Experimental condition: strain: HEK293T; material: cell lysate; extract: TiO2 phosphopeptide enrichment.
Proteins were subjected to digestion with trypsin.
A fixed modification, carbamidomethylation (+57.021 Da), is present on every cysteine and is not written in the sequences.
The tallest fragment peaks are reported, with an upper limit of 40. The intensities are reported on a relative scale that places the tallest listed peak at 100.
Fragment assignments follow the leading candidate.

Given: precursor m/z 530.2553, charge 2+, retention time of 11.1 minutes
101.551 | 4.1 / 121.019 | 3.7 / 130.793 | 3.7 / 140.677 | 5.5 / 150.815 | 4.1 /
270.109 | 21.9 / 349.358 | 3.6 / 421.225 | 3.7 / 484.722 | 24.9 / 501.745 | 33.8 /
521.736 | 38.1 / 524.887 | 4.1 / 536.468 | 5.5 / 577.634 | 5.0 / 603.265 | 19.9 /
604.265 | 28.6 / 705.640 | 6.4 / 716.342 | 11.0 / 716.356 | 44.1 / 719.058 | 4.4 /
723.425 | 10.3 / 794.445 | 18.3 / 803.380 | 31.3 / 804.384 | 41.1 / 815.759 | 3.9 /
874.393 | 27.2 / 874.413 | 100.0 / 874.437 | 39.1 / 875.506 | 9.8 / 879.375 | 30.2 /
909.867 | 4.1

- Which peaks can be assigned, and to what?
  501.745 -> y8^2, 521.736 -> p-NH3^2, 603.265 -> y4, 716.356 -> y5, 803.380 -> y6, 874.413 -> y7

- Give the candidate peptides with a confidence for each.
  {"GQASLY(+79.97)GKR": "99%"}